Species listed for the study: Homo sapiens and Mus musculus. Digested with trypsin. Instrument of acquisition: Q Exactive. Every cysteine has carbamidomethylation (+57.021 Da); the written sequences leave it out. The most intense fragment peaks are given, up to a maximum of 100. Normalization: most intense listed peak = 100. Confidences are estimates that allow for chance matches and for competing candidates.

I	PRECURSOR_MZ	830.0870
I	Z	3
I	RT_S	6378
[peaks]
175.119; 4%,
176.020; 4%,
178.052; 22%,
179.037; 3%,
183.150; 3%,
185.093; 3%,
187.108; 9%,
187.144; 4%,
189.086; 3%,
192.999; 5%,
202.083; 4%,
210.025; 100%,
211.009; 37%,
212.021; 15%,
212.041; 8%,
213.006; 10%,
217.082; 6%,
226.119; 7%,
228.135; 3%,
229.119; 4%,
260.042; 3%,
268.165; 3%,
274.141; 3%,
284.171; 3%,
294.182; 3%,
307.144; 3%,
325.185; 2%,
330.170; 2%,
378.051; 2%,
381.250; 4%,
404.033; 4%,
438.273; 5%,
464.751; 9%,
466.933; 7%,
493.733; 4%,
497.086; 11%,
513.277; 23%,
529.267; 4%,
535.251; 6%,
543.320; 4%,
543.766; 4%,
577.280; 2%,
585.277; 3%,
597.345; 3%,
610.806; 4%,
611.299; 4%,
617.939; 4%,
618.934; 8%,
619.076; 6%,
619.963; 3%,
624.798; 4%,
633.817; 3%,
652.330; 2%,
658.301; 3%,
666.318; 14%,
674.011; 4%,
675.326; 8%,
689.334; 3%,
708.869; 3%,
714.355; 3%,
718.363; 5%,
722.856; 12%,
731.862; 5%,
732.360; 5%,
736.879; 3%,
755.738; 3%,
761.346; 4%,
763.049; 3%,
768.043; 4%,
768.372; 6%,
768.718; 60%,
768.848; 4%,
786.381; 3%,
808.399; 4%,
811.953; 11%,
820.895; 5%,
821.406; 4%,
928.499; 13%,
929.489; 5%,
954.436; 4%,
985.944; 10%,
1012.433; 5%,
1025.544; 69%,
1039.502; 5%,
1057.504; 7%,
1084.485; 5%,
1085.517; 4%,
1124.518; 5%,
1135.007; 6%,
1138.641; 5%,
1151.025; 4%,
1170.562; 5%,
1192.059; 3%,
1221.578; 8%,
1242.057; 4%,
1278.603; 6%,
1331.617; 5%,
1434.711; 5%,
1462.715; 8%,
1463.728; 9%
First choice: not identified
Measured neutral mass: 2487.239 Da